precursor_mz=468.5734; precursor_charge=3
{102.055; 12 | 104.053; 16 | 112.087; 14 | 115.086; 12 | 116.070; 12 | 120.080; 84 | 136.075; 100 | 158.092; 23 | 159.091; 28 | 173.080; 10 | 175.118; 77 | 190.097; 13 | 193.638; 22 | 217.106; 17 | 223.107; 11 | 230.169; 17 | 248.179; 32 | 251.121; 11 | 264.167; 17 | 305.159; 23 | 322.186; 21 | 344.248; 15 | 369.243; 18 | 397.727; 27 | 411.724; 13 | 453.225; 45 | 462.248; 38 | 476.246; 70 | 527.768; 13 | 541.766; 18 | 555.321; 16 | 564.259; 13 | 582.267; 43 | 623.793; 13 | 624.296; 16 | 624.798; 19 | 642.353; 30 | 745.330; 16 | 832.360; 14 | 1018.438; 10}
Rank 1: (tmt)-RWSYEMFR, 0.99
Mods: a TMT 6/10/11-plex tag on the N-terminus | Elemental formula: C62[13C]4H95N16[15N]O15S | Calculated monoisotopic mass: 1402.7019 Da | Error: -2.5 ppm | Bond coverage: 7 of 7 | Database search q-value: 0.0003 | Protein match: Acetyl-CoA carboxylase 1 (Acaca, Q5SWU9) | Residues: 138-145 | Species: Mus musculus | Observed mass: 1402.698 Da | Residues whose order the peaks leave open: none
Identified fragments: 102.055 [immonium E] | 104.053 [immonium M] | 112.087 [immonium R-NH3] | 120.080 [immonium F] | 136.075 [immonium Y] | 158.092 [y_1-NH3] | 159.091 [immonium W] | 175.118 [y_1] | 193.638 [b_1++] | 230.169 [whole tag] | 305.159 [y_2-NH3] | 322.186 [y_2] | 411.724 [b_4++] | 453.225 [y_3] | 476.246 [b_5++] | 541.766 [b_6++] | 555.321 [b_2-NH3] | 564.259 [y_4-H2O] | 582.267 [y_4] | 642.353 [b_3-NH3] | 745.330 [y_5] | 832.360 [y_6] | 1018.438 [y_7]

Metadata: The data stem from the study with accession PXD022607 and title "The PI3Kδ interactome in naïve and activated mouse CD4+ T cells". The sample was sourced from Mus musculus. Conditions of this sample: material: CD4+ T cell blasts; extract: streptavidin affinity purification; mixed: p110δ-AviTag vs control pull-down, unstimulated vs TCR-stimulated. Proteolysis: trypsin. Data were collected with HCD fragmentation on Q Exactive Plus.